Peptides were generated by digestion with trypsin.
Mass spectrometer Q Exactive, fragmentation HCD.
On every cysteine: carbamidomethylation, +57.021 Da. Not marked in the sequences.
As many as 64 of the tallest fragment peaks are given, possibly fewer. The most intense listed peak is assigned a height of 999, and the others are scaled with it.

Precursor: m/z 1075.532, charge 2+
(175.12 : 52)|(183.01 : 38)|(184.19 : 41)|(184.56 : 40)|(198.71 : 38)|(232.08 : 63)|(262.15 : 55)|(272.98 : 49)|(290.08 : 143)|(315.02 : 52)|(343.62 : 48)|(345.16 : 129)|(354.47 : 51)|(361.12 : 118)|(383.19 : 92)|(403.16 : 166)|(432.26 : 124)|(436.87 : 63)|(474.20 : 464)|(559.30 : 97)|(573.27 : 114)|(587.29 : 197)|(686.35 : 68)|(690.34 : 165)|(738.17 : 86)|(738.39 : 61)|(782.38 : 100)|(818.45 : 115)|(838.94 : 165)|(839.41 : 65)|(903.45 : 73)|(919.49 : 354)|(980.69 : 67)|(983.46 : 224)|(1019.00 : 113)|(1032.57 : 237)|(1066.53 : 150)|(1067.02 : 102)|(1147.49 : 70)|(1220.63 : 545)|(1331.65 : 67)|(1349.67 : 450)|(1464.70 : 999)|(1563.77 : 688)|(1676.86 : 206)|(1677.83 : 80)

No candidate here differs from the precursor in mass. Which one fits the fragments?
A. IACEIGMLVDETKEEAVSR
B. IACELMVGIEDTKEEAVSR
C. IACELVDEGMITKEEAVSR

IACELVDEGMITKEEAVSR, labeled C. Match counts for b and y ions: 16 for A, 16 for B and 21 for C.

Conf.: 0.99
Peak assignments:
y1 175.12
int. AC 232.08
y2 262.15
int. CE 290.08
b3 345.16
int. ACE 361.12
int. CEL 403.16
y4 432.26
b4 474.20
b5 587.29
b6 686.35
y6 690.34
y14++ 782.38
y7 818.45
y15++ 838.94
y16++ 903.45
y8 919.49
y17++ 983.46
y18++ 1019.00
y9 1032.57
prec-H2O++ 1066.53
prec-NH3++ 1067.02
y11 1220.63
y12-H2O 1331.65
y12 1349.67
y13 1464.70
y14 1563.77
y15 1676.86